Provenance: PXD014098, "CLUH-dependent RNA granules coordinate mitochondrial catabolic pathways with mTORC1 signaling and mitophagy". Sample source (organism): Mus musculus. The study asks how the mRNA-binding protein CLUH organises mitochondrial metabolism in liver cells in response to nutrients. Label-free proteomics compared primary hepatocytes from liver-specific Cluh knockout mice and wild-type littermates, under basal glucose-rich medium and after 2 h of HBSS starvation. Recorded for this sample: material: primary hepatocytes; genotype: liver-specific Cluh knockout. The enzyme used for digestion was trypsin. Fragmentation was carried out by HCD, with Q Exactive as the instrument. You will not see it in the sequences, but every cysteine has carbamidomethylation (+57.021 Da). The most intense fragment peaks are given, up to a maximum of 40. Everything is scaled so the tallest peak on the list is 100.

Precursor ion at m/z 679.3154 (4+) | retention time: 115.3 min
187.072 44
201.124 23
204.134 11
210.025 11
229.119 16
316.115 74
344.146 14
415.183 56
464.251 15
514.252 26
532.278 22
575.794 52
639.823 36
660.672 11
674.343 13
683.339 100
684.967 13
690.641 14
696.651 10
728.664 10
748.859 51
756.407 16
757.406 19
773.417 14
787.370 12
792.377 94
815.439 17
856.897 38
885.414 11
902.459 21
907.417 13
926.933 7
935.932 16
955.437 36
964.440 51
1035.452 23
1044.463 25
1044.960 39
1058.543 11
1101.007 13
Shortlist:
* DAEVVLCGGTESMSQSPYCVRNVR - very high, 99%
Modifications: only the fixed ones; Monoisotopic mass: 2713.2258 Da; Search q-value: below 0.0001; Protein: 3-ketoacyl-CoA thiolase, mitochondrial (Acaa2, Q8BWT1); Position in protein: 110-133; Organism: Mus musculus; Precursor neutral mass: 2713.232 Da; Residues whose order the peaks leave open: D1-A2, P17-R24
Fragment annotation:
  187.072 b2
  201.124 internal EV-CO
  229.119 internal EV
  316.115 b3
  415.183 b4
  514.252 b5
  532.278 y8^2+
  575.794 y9^2+
  639.823 y10^2+
  683.339 y11^2+
  748.859 y12^2+
  787.370 b7
  792.377 y13^2+
  856.897 y14^2+
  907.417 y15^2+
  926.933 y16-H2O^2+
  935.932 y16^2+
  955.437 y17-H2O^2+
  964.440 y17^2+
  1035.452 y18-H2O^2+
  1044.463 y18^2+
  1044.960 y18^2+ isotope
  1101.007 y19^2+